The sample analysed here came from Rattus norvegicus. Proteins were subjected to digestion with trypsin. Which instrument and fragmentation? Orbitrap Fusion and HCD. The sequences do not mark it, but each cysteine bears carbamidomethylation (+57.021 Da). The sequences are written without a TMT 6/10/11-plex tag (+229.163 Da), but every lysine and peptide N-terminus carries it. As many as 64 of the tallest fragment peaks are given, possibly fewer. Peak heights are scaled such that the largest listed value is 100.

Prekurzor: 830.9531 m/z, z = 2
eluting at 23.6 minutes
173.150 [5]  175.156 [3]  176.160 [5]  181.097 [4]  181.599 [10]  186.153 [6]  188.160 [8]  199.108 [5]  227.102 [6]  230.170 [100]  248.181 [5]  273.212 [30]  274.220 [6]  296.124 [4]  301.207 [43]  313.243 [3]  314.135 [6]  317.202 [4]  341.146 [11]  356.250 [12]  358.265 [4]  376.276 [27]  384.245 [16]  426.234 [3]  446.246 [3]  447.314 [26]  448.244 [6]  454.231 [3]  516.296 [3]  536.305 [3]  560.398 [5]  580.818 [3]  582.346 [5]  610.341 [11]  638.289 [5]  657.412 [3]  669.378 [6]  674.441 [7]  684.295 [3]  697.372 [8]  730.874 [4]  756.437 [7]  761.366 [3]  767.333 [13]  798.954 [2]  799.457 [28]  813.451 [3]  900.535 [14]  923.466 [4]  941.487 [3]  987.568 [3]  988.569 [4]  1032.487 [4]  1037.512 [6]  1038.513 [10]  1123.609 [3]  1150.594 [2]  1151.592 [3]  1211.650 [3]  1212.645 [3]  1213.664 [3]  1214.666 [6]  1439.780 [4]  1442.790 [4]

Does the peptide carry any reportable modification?
Yes. To be listed: oxidation on M2.

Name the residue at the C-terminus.
Lysine, symbol K.

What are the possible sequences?
1. AM(ox)PESPENIAK (0.99)

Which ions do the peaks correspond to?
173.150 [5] [unassigned]  175.156 [3] [unassigned]  176.160 [5] [unassigned]  181.097 [4] [unassigned]  181.599 [10] [unassigned]  186.153 [6] [unassigned]  188.160 [8] [unassigned]  199.108 [5] [unassigned]  227.102 [6] [unassigned]  230.170 [100] [cleaved tag]  248.181 [5] [unassigned]  273.212 [30] [a1]  274.220 [6] [unassigned]  296.124 [4] [internal PES-H2O]  301.207 [43] [b1]  313.243 [3] [unassigned]  314.135 [6] [internal PES]  317.202 [4] [unassigned]  341.146 [11] [internal PEN]  356.250 [12] [unassigned]  358.265 [4] [y1-H2O]  376.276 [27] [y1]  384.245 [16] [b2-CH4SO]  426.234 [3] [unassigned]  446.246 [3] [unassigned]  447.314 [26] [y2]  448.244 [6] [b2]  454.231 [3] [internal PENI]  516.296 [3] [unassigned]  536.305 [3] [unassigned]  560.398 [5] [y3]  580.818 [3] [unassigned]  582.346 [5] [unassigned]  610.341 [11] [b4-CH4SO]  638.289 [5] [unassigned]  657.412 [3] [y4-NH3]  669.378 [6] [unassigned]  674.441 [7] [y4]  684.295 [3] [unassigned]  697.372 [8] [b5-CH4SO]  730.874 [4] [unassigned]  756.437 [7] [unassigned]  761.366 [3] [b5]  767.333 [13] [unassigned]  798.954 [2] [parent-CH4SO(2+)]  799.457 [28] [unassigned]  813.451 [3] [unassigned]  900.535 [14] [y6]  923.466 [4] [b7-CH4SO]  941.487 [3] [unassigned]  987.568 [3] [y7]  988.569 [4] [unassigned]  1032.487 [4] [unassigned]  1037.512 [6] [b8-CH4SO]  1038.513 [10] [unassigned]  1123.609 [3] [unassigned]  1150.594 [2] [b9-CH4SO]  1151.592 [3] [b9-CH4SO iso1]  1211.650 [3] [unassigned]  1212.645 [3] [unassigned]  1213.664 [3] [y9]  1214.666 [6] [unassigned]  1439.780 [4] [unassigned]  1442.790 [4] [unassigned]

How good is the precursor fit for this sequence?
Using the theoretical m/z of 830.9527, one obtains an error of +0.5 ppm.

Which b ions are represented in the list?
b1, b2 and b5.

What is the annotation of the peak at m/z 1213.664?
The ion observed at m/z 1213.664 is y9. It represents the last 9 residues (PESPENIAK), charge 1+.